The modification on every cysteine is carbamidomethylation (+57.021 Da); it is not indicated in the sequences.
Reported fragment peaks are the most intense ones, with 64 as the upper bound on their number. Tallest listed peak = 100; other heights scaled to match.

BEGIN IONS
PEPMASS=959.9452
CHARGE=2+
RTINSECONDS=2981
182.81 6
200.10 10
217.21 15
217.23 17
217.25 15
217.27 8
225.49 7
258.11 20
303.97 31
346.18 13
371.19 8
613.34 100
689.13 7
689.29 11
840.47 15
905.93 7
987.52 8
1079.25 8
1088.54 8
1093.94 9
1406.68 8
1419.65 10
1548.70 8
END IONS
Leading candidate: GEAIETDDTM(ox)GGIPAVNGR
Conf.: 90%
Other possibilities: none close
Chemical formula: C77H127N23O32S
Calculated mass: 1917.8738 Da
Protein match: Phosphatidylinositol-4-phosphate 5-kinase type 1 gamma (PIP5K1C, A0A3Q1MBL1)
Position in protein: 367-385
Residues whose order the peaks leave open: G1-A3, T6-D8, G11-I13, P14-V16, N17-R19
What each peak is: 258.11 is b3, 346.18 is y3, 371.19 is b4, 613.34 is y6, 840.47 is y9, 987.52 is y10, 1088.54 is y11, 1419.65 is y14, 1548.70 is y15

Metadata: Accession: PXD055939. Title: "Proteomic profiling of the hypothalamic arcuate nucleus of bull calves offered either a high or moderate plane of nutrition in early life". This sample is of Bos taurus origin. Sample details: material: hypothalamic arcuate nucleus. The digesting enzyme was trypsin. MS instrument: Q Exactive HF | fragmentation: HCD.